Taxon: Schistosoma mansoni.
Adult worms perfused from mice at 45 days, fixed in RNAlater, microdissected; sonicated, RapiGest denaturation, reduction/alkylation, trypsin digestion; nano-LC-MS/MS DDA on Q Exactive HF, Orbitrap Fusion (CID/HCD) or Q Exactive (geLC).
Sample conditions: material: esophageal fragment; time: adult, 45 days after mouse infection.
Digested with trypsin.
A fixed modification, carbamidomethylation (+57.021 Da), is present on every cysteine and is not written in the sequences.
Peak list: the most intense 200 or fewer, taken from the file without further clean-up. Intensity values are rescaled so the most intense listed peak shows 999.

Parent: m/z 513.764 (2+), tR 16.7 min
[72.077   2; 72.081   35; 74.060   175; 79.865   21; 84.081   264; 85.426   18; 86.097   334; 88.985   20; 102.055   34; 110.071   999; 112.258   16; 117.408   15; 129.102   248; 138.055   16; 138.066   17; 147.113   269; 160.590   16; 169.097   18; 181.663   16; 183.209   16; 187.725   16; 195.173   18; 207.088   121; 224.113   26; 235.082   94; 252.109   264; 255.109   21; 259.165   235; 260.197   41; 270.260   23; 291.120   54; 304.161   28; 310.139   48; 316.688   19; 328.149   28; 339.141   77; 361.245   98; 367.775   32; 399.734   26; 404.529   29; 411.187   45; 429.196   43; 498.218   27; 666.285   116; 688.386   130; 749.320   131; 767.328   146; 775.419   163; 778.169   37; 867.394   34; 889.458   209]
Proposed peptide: HNSPTETIK
P(correct): 0.99
Next best: none in contention
Monoisotopic mass: 1025.5142 Da
Peak labels:
- 74.060: imm. T
- 84.081: imm. K-NH3
- 86.097: imm. L/I
- 102.055: imm. E
- 110.071: imm. H
- 129.102: y1-H2O
- 147.113: y1
- 224.113: a2
- 235.082: b2-NH3
- 252.109: b2
- 260.197: y2
- 310.139: int. PTE-H2O
- 328.149: int. PTE
- 339.141: b3
- 361.245: y3
- 429.196: int. PTET
- 666.285: b6
- 688.386: y6
- 749.320: b7-H2O
- 767.328: b7
- 775.419: y7
- 889.458: y8